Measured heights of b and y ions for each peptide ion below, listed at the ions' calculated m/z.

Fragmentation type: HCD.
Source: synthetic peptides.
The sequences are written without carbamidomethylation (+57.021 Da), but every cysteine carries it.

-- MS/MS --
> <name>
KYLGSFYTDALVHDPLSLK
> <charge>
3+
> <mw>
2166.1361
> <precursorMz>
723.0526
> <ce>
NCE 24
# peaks
147.113,0.24 = y1
260.197,0.13 = y2
292.166,0.25 = b2
347.229,0.10 = y3
405.229,0.33 = y7^2
405.250,0.08 = b3
454.764,0.29 = y8^2
462.271,0.06 = b4
511.306,0.11 = y9^2
538.258,0.06 = b9^2
546.824,0.40 = y10^2
549.303,0.04 = b5
557.366,0.87 = y5
573.777,0.15 = b10^2
604.338,0.05 = y11^2
630.319,0.13 = b11^2
654.862,0.08 = y12^2
672.393,0.36 = y6
679.853,0.07 = b12^2
696.372,0.07 = b6
736.393,0.11 = y13^2
748.383,0.25 = b13^2
805.896,0.73 = b14^2
809.452,0.86 = y7
809.927,0.14 = y14^2
853.443,0.10 = y15^2
854.422,0.05 = b15^2
859.435,0.08 = b7
881.954,0.60 = y16^2
908.520,0.38 = y8
910.965,0.07 = b16^2
938.496,1.00 = y17^2
954.481,0.11 = b17^2
960.483,0.05 = b8
1011.023,0.14 = b18^2
1020.028,0.88 = y18^2
1075.510,0.31 = b9
1092.641,0.07 = y10
1146.547,0.26 = b10
1207.668,0.04 = y11
1259.631,0.26 = b11
1308.716,0.07 = y12
1358.699,0.18 = b12

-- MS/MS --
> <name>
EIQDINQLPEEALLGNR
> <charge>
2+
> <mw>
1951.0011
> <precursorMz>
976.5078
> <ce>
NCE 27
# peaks
175.119,0.03 = y1
243.134,0.02 = b2
289.162,0.01 = y2
346.183,0.16 = y3
371.193,0.03 = b3
459.267,0.08 = y4
486.219,0.15 = b4
572.352,0.06 = y5
599.304,0.09 = b5
643.389,0.05 = y6
713.346,0.04 = b6
772.431,0.04 = y7
841.405,0.09 = b7
855.444,0.01 = y15^2
901.474,0.02 = y8
954.489,0.10 = b8
998.527,1.00 = y9
1111.611,0.26 = y10
1239.669,0.10 = y11
1353.712,0.31 = y12
1466.796,0.04 = y13
1581.823,0.08 = y14

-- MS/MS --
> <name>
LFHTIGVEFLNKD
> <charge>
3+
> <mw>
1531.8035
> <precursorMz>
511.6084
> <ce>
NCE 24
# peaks
134.045,0.13 = y1
245.137,0.07 = y4^2
261.160,0.11 = b2
262.140,0.21 = y2
318.671,0.45 = y5^2
335.190,0.02 = b6^2
376.183,0.63 = y3
383.193,0.09 = y6^2
384.724,0.10 = b7^2
398.219,0.08 = b3
432.727,0.04 = y7^2
449.245,0.27 = b8^2
489.267,0.69 = y4
499.266,0.11 = b4
522.779,0.11 = b9^2
612.350,0.10 = b5
636.335,1.00 = y5
636.833,0.04 = y11^2
669.372,0.61 = b6
710.367,0.05 = y12^2
765.378,0.43 = y6
768.440,0.55 = b7
897.483,0.43 = b8
921.468,0.04 = y8
1044.551,0.11 = b9

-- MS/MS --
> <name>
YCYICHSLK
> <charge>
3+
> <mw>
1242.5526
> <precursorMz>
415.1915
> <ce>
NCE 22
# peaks
147.113,0.06 = y1
322.663,0.06 = y5^2
324.101,0.26 = b2
347.229,0.07 = y3
379.205,0.07 = y6^2
460.737,0.91 = y7^2
484.288,0.07 = y4
487.165,0.04 = b3
492.689,0.04 = b7^2
540.752,1.00 = y8^2
600.249,0.02 = b4
644.318,0.28 = y5
757.403,0.13 = y6

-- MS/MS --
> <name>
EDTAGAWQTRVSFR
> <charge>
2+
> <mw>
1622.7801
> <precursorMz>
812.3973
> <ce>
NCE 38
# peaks
175.119,0.47 = y1
245.077,0.25 = b2
322.187,0.08 = y2
346.124,0.12 = b3
409.219,0.15 = y3
508.288,0.13 = y4
540.291,0.05 = y8^2
545.220,0.06 = b6
604.320,0.07 = y10^2
639.839,0.12 = y11^2
690.363,1.00 = y12^2
747.876,0.13 = y13^2
765.437,0.02 = y6
893.495,0.02 = y7
1116.507,0.03 = b10
1150.612,0.02 = y9
1207.633,0.04 = y10
1278.670,0.03 = y11
1302.607,0.02 = b12

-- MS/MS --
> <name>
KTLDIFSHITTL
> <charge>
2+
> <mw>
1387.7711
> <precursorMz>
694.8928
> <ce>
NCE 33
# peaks
132.102,0.09 = y1
230.150,0.22 = b2
233.150,0.52 = y2
334.197,0.16 = y3
343.234,0.09 = b3
447.281,0.02 = y4
458.261,0.40 = b4
471.756,1.00 = b8^2
528.298,0.24 = b9^2
571.345,0.12 = b5
578.822,0.29 = b10^2
584.340,0.12 = y5
629.346,0.09 = b11^2
671.372,0.07 = y6
718.413,0.07 = b6
805.445,0.22 = b7
818.441,0.07 = y7
931.525,0.03 = y8
942.504,0.33 = b8
1046.552,0.05 = y9
1055.588,0.14 = b9
1159.636,0.03 = y10

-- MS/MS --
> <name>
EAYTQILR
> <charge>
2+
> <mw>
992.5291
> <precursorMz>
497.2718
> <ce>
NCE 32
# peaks
175.119,0.34 = y1
201.087,0.21 = b2
265.176,0.02 = y4^2
288.203,0.42 = y2
315.700,0.07 = y5^2
364.150,0.03 = b3
397.232,0.03 = y6^2
401.287,0.61 = y3
529.346,0.76 = y4
630.393,1.00 = y5
793.457,0.55 = y6
864.494,0.07 = y7

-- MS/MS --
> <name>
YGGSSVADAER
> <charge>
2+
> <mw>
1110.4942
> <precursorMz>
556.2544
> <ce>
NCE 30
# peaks
175.119,0.13 = y1
221.092,0.53 = b2
278.114,0.27 = b3
304.162,0.04 = y2
365.146,0.10 = b4
374.185,0.02 = y7^2
375.199,0.27 = y3
417.701,0.02 = y8^2
452.178,0.03 = b5
490.226,0.26 = y4
551.246,0.02 = b6
561.263,1.00 = y5
660.331,0.44 = y6
747.363,0.64 = y7
834.395,0.28 = y8
891.417,0.68 = y9
948.438,0.91 = y10

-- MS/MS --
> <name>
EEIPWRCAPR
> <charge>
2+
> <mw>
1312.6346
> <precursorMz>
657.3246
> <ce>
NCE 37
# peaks
175.119,0.38 = y1
259.092,1.00 = b2
272.172,0.15 = y2
330.174,0.04 = y5^2
343.209,0.08 = y3
372.177,0.04 = b3
423.214,0.11 = y6^2
471.740,0.43 = y7^2
503.239,0.21 = y4
528.282,0.96 = y8^2
592.803,0.31 = y9^2
811.410,0.06 = b6
942.473,0.12 = y7
1042.477,0.08 = b8
1139.530,0.08 = b9